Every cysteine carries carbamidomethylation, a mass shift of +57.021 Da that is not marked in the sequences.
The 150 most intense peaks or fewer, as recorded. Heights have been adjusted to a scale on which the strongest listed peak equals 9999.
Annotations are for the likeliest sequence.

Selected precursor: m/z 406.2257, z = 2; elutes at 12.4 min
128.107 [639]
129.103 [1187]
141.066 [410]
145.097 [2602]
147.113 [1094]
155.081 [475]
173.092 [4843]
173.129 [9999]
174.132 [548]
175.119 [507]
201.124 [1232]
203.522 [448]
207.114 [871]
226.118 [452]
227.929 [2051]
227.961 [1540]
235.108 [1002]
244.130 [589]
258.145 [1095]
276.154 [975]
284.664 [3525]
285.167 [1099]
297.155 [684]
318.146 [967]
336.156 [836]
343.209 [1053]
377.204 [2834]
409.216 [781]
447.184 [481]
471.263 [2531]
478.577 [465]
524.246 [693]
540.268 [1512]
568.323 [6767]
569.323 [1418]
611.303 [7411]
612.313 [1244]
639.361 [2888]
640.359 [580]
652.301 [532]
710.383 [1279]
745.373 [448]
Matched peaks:
175.119 y1 +R
343.209 y3 +AP
471.263 y4 +Q
568.323 y5 +P
284.664 y5 2+
639.361 y6 +A
710.383 y7 +A
173.092 b2 +TA
244.130 b3 +A
540.268 b6 +PQA
276.154 y5-NH3 2+
155.081 b2-H2O
226.118 b3-H2O
145.097 a2
297.155 int. APQ
285.167 y5 2+ isotope
569.323 y5 isotope
640.359 y6 isotope
Likeliest peptide: TAAPQAPR [secure, 99%]
Formula: C34H58N12O11
Monoisotopic mass: 810.4348 Da
Precursor error: +2.5 ppm
Bond coverage: 7 of 7
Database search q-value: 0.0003
Species: Mus musculus
Observed mass: 810.437 Da
Order not fixed by the main ion series: none

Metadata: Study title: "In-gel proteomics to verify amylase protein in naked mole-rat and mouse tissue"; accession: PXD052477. The study covers Mus musculus and Heterocephalus glaber. Recorded for this sample: extract: in-gel tryptic digest. Protease for the digest: trypsin. The instrument in this experiment was Orbitrap Exploris 480; ions were fragmented by HCD.